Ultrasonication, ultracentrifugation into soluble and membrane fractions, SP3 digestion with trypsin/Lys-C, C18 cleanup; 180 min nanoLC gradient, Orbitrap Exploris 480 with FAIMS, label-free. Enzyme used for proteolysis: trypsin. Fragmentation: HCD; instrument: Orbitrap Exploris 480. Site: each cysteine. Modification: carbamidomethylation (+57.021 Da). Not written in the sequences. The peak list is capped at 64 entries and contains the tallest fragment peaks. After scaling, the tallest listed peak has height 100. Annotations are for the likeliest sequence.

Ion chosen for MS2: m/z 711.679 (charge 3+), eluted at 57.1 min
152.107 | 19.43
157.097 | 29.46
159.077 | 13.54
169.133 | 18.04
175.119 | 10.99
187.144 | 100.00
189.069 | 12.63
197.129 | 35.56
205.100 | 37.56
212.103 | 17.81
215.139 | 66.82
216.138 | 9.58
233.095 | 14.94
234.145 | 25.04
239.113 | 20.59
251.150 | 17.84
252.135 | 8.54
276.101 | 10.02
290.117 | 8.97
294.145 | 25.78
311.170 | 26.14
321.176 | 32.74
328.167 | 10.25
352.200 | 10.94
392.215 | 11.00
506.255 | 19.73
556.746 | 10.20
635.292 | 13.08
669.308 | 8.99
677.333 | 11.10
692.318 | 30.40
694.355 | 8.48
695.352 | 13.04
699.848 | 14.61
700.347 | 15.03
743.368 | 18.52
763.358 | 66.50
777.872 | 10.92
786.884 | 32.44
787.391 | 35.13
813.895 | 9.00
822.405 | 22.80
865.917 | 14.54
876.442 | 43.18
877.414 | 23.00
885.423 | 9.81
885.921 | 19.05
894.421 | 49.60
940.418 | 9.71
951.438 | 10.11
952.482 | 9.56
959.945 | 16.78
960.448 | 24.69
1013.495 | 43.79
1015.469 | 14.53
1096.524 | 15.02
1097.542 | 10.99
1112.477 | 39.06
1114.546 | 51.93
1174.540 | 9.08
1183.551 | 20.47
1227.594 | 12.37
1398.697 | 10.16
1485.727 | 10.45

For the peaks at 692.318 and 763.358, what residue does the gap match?
A difference of 71.040 is observed; it matches alanine (A), residue mass 71.037.

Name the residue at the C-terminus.
It is lysine (K).

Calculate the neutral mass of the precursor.
Using (m/z − 1.00728) × 3, the mass is 2132.015 Da.

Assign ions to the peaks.
234.145,y2 +SK
321.176,y3 +S
392.215,y4 +A
506.255,y5 +N
635.292,y6 +E
692.318,y7 +G
763.358,y8 +A
876.442,y9 +L
1013.495,y10 +H
1114.546,y11 +T
1398.697,y14 +GNI
699.848,y14^2
1485.727,y15 +S
743.368,y15^2
786.884,y16^2 +S
822.405,y17^2 +A
865.917,y18^2 +S
894.421,y19^2 +G
959.945,y20^2 +M
215.139,b2 +LT
1096.524,y11-18
777.872,y16-18^2
813.895,y17-17^2
885.423,y19-18^2
885.921,y19-17^2
951.438,y20-17^2
197.129,b2-18
328.167,b3-18
677.333,b14-17^2
187.144,a2
159.077,SA internal
189.069,MG internal
205.100,TM-28 internal
233.095,TM internal
239.113,TH internal
251.150,HL internal
276.101,MGS internal
290.117,TMG internal
352.200,ITH internal
700.347,y14^2+i
787.391,y16^2+i
960.448,y20^2+i

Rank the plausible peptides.
LTMGSASSGNITHLAGENASSK (99%)

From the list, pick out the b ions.
b2.

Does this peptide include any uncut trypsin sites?
Zero missed sites.